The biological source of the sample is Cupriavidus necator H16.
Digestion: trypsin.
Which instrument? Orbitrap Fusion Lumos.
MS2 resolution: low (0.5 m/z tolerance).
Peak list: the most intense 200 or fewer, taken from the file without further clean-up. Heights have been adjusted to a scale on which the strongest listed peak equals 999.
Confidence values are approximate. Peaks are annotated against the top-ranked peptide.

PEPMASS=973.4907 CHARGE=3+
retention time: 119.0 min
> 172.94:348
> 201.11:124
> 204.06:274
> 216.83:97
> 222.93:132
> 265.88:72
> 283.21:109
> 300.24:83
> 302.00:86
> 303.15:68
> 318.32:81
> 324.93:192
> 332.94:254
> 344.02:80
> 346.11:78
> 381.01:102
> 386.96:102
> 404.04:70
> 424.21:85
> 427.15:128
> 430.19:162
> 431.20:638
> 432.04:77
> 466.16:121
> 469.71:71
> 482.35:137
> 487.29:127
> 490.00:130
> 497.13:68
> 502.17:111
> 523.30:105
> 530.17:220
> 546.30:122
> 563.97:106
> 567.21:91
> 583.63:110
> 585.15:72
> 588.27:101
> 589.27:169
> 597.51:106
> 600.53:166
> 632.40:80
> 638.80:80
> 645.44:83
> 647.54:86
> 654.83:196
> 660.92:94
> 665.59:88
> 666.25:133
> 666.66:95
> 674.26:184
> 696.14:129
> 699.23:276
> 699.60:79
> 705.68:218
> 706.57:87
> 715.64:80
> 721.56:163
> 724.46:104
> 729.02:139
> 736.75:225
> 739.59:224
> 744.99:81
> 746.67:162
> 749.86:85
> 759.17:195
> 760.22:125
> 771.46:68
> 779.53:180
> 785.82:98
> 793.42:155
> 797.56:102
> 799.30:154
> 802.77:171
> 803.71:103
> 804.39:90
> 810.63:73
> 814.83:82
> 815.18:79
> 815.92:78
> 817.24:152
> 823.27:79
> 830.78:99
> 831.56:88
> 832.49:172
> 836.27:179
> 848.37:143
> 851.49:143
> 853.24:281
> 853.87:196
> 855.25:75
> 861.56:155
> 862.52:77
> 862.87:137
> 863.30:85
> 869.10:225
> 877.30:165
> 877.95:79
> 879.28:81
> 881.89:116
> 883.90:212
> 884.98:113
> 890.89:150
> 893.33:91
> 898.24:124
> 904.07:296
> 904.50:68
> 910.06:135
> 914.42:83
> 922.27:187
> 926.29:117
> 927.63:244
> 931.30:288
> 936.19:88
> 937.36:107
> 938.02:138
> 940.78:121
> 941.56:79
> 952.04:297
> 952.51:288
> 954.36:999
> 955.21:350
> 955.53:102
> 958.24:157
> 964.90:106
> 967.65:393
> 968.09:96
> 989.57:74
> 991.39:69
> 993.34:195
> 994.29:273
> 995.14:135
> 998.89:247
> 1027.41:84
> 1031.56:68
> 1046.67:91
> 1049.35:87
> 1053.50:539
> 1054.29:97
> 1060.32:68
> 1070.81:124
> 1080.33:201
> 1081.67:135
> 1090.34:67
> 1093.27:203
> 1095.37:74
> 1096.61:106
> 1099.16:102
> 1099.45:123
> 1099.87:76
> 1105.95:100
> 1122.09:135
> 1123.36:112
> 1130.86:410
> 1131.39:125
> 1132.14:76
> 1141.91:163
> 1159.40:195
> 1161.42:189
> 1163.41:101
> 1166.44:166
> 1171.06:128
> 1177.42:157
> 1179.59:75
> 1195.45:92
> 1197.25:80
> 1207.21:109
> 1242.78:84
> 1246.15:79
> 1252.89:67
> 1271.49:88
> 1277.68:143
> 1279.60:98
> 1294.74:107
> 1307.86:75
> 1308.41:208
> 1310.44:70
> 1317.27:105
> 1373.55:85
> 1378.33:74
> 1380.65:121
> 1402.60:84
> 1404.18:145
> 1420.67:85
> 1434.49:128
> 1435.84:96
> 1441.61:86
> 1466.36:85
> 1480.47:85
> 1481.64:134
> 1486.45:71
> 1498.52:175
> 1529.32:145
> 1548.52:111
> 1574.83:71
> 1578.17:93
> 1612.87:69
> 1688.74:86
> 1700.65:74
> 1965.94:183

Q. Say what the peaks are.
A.
204.06 → y2
430.19 → y4
487.29 → y5
588.27 → y6
954.36 → y9
1053.50 → y10
1294.74 → y12
1441.61 → y13
721.56 → y13²⁺
749.86 → y14²⁺
998.89 → y19²⁺
1130.86 → y21²⁺
201.11 → b2
431.20 → b4
530.17 → b5
993.34 → b9
497.13 → b9²⁺
1420.67 → b13
739.59 → b14²⁺
699.23 → y7-NH3
836.27 → y8-NH3
937.36 → y9-NH3
904.50 → b8-H2O
1402.60 → b13-H2O
172.94 → a2
1279.60 → a12
862.87 → y16²⁺ or b24³⁺
967.65 → precursor-H2O³⁺
432.04 → b4 isotope
955.21 → y9 isotope

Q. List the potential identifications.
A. SIDDVKTYASNILGM[Oxidation]QLVTHQTGPEGK
Chance of being right: 0.99